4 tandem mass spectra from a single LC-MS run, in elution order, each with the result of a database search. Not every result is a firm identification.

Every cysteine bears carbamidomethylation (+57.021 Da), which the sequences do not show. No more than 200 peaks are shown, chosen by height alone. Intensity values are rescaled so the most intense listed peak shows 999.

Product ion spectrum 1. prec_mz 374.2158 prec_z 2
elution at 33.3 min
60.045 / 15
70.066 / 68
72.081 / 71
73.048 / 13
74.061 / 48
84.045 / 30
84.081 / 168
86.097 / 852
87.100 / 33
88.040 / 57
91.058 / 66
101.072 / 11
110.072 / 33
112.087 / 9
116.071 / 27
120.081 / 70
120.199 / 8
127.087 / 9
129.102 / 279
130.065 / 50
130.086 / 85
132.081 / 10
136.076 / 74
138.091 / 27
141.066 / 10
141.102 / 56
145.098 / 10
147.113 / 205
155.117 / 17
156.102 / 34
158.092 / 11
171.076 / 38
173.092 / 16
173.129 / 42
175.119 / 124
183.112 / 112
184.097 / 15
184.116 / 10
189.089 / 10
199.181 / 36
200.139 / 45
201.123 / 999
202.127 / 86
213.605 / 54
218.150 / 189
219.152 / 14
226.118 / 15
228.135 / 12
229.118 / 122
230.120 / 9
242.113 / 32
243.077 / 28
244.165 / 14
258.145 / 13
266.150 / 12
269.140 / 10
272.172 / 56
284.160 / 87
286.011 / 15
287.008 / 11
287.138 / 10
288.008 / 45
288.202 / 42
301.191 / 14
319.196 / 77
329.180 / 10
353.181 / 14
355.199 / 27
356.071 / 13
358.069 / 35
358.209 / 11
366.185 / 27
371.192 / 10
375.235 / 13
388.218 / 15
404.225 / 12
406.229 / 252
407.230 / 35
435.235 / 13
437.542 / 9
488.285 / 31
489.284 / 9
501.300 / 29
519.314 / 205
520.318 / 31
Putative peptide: DLISTAK 85%
Calculated mass: 746.4174 Da
Error: -0.5 ppm
Annotated peaks: 147.113 is y1, 218.150 is y2, 319.196 is y3, 406.229 is y4, 519.314 is y5, 229.118 is b2, 129.102 is y1-H2O, 130.086 is y1-NH3, 200.139 is y2-H2O, 301.191 is y3-H2O, 388.218 is y4-H2O, 501.300 is y5-H2O, 88.040 is a1, 201.123 is a2, 145.098 is internal-TA-CO, 171.076 is internal-ST-H2O, 173.092 is internal-TA, 189.089 is internal-ST, 60.045 is immonium S, 74.061 is immonium T, 84.081 is immonium K-NH3, 86.097 is immonium L/I, 87.100 is immonium L/I M+1, 202.127 is a2 M+1, 219.152 is y2 M+1, 230.120 is b2 M+1, 407.230 is y4 M+1, 520.318 is y5 M+1

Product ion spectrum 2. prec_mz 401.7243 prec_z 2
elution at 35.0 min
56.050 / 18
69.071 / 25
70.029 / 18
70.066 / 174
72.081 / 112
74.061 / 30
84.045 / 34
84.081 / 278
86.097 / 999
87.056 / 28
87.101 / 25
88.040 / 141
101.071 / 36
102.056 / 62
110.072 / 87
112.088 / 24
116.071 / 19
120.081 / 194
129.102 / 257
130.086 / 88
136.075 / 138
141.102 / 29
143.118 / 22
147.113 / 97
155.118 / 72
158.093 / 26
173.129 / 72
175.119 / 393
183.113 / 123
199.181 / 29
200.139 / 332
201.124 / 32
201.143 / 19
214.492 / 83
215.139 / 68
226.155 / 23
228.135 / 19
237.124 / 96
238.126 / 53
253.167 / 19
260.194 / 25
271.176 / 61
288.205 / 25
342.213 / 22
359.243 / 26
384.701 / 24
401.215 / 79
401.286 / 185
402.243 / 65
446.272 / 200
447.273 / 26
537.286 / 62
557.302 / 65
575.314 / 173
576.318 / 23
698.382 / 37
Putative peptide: no peptide assigned

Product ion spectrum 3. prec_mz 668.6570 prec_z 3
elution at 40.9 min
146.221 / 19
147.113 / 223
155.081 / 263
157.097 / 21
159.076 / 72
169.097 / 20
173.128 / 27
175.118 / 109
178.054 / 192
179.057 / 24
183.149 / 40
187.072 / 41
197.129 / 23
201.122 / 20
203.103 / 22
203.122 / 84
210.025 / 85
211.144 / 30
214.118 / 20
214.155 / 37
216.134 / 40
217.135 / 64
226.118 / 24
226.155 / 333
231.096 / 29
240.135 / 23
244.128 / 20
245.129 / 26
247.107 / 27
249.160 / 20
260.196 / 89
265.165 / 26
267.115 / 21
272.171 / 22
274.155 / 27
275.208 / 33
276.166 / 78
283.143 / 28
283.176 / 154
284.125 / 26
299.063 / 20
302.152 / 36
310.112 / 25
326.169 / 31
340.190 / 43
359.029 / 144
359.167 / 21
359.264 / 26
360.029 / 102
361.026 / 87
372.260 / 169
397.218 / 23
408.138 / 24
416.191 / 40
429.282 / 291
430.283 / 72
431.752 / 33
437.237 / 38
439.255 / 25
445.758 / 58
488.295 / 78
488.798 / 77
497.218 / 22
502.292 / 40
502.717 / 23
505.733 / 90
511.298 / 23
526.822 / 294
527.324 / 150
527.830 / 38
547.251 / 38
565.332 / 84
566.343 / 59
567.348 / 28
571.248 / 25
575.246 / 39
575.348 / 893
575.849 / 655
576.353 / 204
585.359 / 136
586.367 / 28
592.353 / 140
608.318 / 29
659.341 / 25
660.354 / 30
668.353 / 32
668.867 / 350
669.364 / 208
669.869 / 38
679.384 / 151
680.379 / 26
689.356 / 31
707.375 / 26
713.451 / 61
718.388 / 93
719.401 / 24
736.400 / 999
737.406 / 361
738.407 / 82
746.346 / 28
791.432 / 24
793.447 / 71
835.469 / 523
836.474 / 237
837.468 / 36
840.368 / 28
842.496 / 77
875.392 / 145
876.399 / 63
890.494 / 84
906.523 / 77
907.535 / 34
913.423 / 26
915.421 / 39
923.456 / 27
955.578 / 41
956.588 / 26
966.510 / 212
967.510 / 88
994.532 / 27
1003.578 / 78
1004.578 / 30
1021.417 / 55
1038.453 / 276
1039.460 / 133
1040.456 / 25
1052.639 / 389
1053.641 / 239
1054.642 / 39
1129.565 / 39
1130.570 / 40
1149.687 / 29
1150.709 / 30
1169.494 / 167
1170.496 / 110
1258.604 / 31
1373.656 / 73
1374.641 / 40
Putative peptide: none found
Seems to contain ions of: DAPPLEKPEVIK (2+, m/z 668.38): 147.113 is y1, 187.072 is b2, 260.196 is y2, 284.125 is b3, 359.264 is y3, 585.359 is y5, 713.451 is y6, 842.496 is y7, 955.578 is y8, 1052.639 is y9, 1149.687 is y10

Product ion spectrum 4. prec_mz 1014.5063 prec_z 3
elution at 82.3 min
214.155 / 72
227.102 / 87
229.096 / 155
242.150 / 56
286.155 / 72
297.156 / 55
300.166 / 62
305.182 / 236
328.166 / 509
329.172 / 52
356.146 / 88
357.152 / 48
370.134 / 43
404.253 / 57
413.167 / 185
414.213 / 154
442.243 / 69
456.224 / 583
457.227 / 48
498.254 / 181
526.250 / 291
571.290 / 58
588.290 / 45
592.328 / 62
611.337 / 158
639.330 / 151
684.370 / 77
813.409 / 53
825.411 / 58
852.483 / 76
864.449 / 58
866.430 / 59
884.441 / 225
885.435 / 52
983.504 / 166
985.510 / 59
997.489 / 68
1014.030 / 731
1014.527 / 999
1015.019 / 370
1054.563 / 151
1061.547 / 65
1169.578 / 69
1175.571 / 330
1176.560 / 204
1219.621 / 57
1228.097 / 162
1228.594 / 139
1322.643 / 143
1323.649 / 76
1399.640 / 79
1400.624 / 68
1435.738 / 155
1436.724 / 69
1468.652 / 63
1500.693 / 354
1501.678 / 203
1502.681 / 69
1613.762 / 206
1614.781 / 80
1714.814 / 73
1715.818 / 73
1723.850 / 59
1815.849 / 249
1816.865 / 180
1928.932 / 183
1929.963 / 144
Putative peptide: unknown
Seems to contain ions of: AIDVNREVYDFLSTVSAK (2+, m/z 1014.03): 305.182 is y3, 404.253 is y4, 592.328 is y6, 852.483 is y8, 1175.571 is b10, 1322.643 is b11

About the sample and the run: The sample derives from Dreissena polymorpha. Proteins were cut into peptides with trypsin. Data acquired on Q Exactive HF.